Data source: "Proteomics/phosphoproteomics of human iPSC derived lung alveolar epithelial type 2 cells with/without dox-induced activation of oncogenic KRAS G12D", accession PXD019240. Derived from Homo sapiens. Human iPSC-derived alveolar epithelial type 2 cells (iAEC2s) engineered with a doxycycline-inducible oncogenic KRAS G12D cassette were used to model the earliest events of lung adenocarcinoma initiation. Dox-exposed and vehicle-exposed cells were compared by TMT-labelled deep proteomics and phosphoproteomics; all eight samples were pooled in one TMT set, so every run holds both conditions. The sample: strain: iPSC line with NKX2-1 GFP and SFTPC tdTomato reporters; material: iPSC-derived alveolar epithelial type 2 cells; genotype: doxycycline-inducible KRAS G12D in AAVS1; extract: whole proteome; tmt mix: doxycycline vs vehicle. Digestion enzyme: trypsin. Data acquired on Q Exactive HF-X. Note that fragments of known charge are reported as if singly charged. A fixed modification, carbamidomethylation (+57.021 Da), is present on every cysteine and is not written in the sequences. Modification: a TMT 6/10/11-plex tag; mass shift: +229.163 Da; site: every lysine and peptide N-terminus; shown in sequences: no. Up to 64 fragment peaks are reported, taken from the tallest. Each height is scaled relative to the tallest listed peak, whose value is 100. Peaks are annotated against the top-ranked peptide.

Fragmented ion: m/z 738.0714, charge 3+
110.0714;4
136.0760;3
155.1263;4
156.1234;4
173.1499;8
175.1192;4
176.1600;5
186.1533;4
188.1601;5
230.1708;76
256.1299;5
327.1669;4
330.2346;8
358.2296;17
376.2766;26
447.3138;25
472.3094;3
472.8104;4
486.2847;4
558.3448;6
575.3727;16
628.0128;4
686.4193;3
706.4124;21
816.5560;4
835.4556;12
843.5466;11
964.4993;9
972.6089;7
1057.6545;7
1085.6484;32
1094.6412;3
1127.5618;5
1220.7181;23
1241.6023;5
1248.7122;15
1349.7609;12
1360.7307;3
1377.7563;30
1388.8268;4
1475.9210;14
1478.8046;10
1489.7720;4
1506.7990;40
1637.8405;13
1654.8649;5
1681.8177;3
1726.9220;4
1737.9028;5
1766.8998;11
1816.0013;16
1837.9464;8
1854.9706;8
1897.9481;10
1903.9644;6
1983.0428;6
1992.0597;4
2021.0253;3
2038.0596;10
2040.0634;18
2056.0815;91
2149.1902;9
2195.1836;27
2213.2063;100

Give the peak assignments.
y1 at 376.2766, y2 at 447.3138, y3 at 575.3727, y4 at 706.4124, y5 at 835.4556, y6 at 964.4993, y7 at 1127.5618, y8 at 1241.6023, y10 at 1726.9220, y11 at 1854.9706, b1 at 358.2296, b2 at 486.2847, b3 at 843.5466, b5 at 1085.6484, b6 at 1248.7122, b7 at 1377.7563, b8 at 1506.7990, b9 at 1637.8405, y3-NH3 at 558.3448, y11-NH3 at 1837.9464, b7-NH3 at 1360.7307, b8-NH3 at 1489.7720, a1 at 330.2346, a5 at 1057.6545, a6 at 1220.7181, a7 at 1349.7609, a8 at 1478.8046, imm Y at 136.0760, intact tag at 230.1708

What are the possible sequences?
QQKQNYEEMQAK
ID confidence: very high, 99%
Close rivals: none close